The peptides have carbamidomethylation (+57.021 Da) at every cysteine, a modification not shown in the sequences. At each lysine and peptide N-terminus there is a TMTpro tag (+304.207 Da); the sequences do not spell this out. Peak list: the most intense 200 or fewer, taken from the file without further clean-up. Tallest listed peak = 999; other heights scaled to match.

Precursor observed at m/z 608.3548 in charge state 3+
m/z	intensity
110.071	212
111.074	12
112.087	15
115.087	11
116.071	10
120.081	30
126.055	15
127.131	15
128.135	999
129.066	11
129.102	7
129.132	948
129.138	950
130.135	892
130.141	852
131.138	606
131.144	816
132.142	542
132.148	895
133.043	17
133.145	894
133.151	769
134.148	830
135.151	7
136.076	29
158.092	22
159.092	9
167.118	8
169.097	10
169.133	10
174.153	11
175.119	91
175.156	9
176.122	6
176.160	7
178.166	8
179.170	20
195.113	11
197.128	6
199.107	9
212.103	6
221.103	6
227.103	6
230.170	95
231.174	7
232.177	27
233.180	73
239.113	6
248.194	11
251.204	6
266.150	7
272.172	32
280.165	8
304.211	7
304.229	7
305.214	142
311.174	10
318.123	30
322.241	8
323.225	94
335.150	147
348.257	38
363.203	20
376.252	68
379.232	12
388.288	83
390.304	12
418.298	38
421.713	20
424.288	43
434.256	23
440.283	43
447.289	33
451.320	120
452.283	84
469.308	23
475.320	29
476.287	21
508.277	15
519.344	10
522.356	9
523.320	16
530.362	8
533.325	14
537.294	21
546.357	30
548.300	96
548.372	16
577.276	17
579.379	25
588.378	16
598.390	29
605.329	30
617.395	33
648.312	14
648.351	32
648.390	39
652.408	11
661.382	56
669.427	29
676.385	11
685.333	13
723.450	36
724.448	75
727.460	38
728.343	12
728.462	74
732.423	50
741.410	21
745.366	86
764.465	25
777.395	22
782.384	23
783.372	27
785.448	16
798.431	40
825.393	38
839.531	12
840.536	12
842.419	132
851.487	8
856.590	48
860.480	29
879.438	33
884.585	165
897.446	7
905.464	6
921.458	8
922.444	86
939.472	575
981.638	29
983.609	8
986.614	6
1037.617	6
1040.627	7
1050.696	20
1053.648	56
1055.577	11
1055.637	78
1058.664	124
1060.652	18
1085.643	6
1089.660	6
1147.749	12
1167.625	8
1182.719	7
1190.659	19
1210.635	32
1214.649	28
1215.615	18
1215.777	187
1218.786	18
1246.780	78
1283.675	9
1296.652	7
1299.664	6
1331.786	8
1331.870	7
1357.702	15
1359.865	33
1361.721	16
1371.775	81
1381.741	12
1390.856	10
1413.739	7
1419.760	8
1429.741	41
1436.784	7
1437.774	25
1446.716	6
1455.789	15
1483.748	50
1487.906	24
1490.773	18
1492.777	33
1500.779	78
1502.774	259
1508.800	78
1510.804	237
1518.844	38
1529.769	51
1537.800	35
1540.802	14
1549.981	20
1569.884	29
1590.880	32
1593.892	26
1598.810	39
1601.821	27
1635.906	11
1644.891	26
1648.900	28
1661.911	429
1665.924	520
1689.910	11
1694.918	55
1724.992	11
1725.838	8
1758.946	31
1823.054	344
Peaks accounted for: 175.119 is y1 +R; 335.150 is y2 +C; 577.276 is y4 +LE; 648.312 is y5 +A; 745.366 is y6 +P; 842.419 is y7 +P; 421.713 is y7++; 939.472 is y8 +P; 1371.775 is y9 +K; 452.283 is b1 +F; 884.585 is b2 +K; 981.638 is b3 +P; 588.378 is b5++ +PP; 1246.780 is b6 +A; 1359.865 is b7 +L; 158.092 is y1-NH3; 318.123 is y2-NH3; 728.343 is y6-NH3; 825.393 is y7-NH3; 921.458 is y8-H2O; 922.444 is y8-NH3; 424.288 is a1; 856.590 is a2; 1218.786 is a6; 1331.870 is a7; 1823.054 is precursor; 266.150 is PPA internal; 363.203 is PPPA internal; 379.232 is PPAL internal; 476.287 is PPPAL internal; 508.277 is PPALE internal; 605.329 is PPPALE internal; 112.087 is imm(R-NH3); 120.081 is imm(F); 133.043 is imm(C(cam)); 305.214 is cleaved tag; 127.131 is tag reporter; 128.135 is tag reporter; 129.132 is tag reporter; 129.138 is tag reporter; 130.135 is tag reporter; 130.141 is tag reporter; 131.138 is tag reporter; 131.144 is tag reporter; 132.142 is tag reporter; 132.148 is tag reporter; 133.145 is tag reporter; 133.151 is tag reporter; 134.148 is tag reporter; 135.151 is tag reporter; 176.122 is y1 iso1
Candidate: FKPPPALECR
Assignment confidence: very strong
PTMs: only the fixed ones; Formula: C71[13C]14H137N17[15N]4O20S; Theoretical neutral mass: 1822.0421 Da; Mass error: +0.3 ppm; Matched intensity: 70%; Bonds covered: 9 of 9; Cleavage: one end was not made by the enzyme; Order taken from the database: none

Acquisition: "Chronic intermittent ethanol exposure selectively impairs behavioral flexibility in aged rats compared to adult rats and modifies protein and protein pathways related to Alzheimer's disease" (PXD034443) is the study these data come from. The sample was taken from Rattus norvegicus. Sample conditions: material: hippocampus; time: aged (70 weeks old at start); tmt mix: ethanol gavage and water gavage rats; fraction: 18. Proteins were digested with trypsin. Tandem mass spectra were obtained on Q Exactive HF.